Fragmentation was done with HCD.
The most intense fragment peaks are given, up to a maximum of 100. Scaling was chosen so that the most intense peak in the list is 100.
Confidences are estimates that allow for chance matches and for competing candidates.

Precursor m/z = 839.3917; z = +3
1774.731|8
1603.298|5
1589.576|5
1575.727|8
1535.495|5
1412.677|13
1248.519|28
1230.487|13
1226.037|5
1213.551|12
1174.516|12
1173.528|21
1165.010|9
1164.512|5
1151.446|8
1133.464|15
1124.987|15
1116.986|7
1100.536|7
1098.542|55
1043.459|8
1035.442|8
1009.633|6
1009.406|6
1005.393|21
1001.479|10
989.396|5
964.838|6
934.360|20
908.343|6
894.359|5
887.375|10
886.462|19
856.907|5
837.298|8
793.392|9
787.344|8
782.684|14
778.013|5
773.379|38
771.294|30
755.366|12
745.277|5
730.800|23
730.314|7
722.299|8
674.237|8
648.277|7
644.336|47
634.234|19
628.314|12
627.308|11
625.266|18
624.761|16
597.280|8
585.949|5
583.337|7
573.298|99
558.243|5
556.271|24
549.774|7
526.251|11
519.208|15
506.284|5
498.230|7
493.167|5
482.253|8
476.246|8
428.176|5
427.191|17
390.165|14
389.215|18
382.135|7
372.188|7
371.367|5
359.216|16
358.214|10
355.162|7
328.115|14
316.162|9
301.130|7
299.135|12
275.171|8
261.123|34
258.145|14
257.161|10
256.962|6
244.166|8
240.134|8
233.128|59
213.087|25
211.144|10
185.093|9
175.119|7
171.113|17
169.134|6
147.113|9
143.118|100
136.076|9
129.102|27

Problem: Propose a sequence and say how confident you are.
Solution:
- AVPYEEDHYAKDPDIEAPSNQK - 99%

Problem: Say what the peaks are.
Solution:
y1-H2O	129.102
Imm-Y	136.076
a2	143.118
y1	147.113
b2	171.113
internal PS	185.093
internal DP	213.087
internal PY-CO	233.128
y2-H2O	257.161
y2-NH3	258.145
internal PY	261.123
y2	275.171
internal PSN	299.135
internal HY	301.130
internal DPD	328.115
y3-NH3	372.188
internal EDH	382.135
y3	389.215
internal PYE	390.165
internal PSNQ	427.191
y4	476.246
internal PYEE	519.208
internal PDIEA	526.251
y10 2+	549.774
y5-NH3	556.271
y5	573.298
y6-NH3	627.308
internal PYEED	634.234
y6	644.336
y7-H2O	755.366
internal PYEEDH	771.294
y7	773.379
y20 3+	782.684
y15 2+	856.907
y8	886.462
y9	1001.479
y10	1098.542
y20-NH3 2+	1165.010
y20 2+	1173.528